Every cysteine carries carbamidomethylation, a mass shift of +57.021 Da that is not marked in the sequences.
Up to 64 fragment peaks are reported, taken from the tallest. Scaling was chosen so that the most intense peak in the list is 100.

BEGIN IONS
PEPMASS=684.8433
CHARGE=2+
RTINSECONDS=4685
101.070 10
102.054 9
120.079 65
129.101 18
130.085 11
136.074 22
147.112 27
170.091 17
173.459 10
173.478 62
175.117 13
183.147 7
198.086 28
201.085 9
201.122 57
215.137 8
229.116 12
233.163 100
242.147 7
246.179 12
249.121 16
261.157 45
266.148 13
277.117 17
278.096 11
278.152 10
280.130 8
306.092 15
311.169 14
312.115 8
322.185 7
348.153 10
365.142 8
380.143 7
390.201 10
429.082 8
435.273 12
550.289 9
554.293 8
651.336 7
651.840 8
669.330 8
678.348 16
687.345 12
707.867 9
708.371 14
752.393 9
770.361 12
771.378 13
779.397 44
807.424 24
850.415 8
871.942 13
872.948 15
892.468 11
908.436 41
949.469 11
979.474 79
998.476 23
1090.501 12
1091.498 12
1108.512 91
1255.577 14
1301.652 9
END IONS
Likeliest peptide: LFEAETQDLFR
Assignment confidence: 99%
Molecular formula: C62H93N15O20; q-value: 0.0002; Neutral mass: 1367.672 Da
Peaks accounted for:
mz,ion
101.070,Q immonium
102.054,E immonium
120.079,F immonium
175.117,y1
201.085,internal EA
201.122,internal DL-CO
229.116,internal DL
233.163,a2
249.121,internal FE-CO
261.157,b2
277.117,internal FE
322.185,y2
348.153,internal FEA
390.201,b3
435.273,y3
550.289,y4
678.348,y5
779.397,y6
908.436,y7
979.474,y8
1090.501,y9-H2O
1091.498,y9-NH3
1108.512,y9
1255.577,y10

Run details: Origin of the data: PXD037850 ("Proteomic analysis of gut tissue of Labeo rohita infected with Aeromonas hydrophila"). Sample organism: Labeo rohita. The sample: material: intestine tissue; treatment: vehicle (PBS injection); time: 48 hours post infection. Protein digestion was performed with trypsin. These are HCD spectra acquired on Orbitrap Fusion.